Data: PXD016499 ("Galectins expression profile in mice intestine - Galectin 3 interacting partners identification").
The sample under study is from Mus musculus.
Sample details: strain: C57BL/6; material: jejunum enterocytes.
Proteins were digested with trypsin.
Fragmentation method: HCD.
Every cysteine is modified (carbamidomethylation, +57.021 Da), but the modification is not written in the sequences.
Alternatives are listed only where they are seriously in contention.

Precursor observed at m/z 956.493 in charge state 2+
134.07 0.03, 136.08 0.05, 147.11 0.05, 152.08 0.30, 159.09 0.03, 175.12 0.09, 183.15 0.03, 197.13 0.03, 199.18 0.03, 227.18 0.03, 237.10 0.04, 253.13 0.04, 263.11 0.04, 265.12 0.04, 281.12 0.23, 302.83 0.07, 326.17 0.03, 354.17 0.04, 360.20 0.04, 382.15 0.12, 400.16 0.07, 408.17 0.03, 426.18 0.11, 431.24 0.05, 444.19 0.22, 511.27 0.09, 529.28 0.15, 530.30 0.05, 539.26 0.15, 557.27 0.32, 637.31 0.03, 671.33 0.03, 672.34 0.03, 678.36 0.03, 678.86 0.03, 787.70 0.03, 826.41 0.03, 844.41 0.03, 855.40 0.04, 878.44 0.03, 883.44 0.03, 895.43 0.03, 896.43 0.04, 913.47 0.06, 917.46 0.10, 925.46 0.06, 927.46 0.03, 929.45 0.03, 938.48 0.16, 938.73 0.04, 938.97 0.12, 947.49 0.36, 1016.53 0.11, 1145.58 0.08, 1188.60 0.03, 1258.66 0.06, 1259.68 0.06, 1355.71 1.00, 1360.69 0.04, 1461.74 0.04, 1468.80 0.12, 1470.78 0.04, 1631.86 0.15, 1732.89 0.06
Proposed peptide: [+42.0106]-HTYLPLEVCNIVAGQR - highly likely, 85%; or something unlisted - less likely, 15%
Modifications: acetylation on the N-terminus | Chemical formula: C84H134N24O25S | Calculated monoisotopic mass: 1910.9673 Da | Share of listed intensity explained: 70% | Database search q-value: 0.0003 | Precursor neutral mass: 1910.971 Da | Residues whose order the peaks leave open: H1-T2, C9-I11, G14-Q15
Assignments:
| m/z | ion |
|---|---|
| 136.08 | immonium Y |
| 152.08 | a1 |
| 175.12 | y1 |
| 253.13 | a2 |
| 263.11 | b2-H2O |
| 265.12 | TY internal |
| 281.12 | b2 |
| 360.20 | y3 |
| 426.18 | b3-H2O |
| 431.24 | y4 |
| 444.19 | b3 |
| 529.28 | a4 |
| 530.30 | y5 |
| 539.26 | b4-H2O |
| 557.27 | b4 |
| 678.36 | y12^2 |
| 678.86 | y12^2+i |
| 878.44 | b7-H2O |
| 917.46 | y8 |
| 947.49 | precursor-H2O^2 |
| 1016.53 | y9 |
| 1145.58 | y10 |
| 1258.66 | y11 |
| 1259.68 | y11+i |
| 1355.71 | y12 |
| 1468.80 | y13 |
| 1631.86 | y14 |